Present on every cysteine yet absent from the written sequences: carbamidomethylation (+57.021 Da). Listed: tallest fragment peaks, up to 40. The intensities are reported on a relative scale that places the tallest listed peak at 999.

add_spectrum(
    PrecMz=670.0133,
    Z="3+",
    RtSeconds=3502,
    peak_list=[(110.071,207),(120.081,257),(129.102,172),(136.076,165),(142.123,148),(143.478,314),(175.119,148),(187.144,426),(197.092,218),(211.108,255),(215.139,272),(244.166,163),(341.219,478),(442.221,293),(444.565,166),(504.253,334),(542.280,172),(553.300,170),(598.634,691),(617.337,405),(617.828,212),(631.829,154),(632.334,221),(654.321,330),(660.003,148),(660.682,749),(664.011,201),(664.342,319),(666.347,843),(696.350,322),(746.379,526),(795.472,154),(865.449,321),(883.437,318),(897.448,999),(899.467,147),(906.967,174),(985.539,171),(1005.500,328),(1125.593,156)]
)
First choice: none found
Neutral mass: 2007.018 Da

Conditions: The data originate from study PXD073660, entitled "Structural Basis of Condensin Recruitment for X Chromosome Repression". Sample: Caenorhabditis elegans. The study asks how the C. elegans dosage compensation condensin IDC is recruited to the X chromosomes and identifies SDC-3 as an adaptor binding the DPY-27 elbow. Purified recombinant condensin IDC subcomplexes and SDC-3 fragments were cross-linked with BS3 and analysed by cross-linking mass spectrometry to support cryo-EM structural modelling. Enzymatic digestion was performed using trypsin. The instrument in this experiment was Orbitrap Ascend.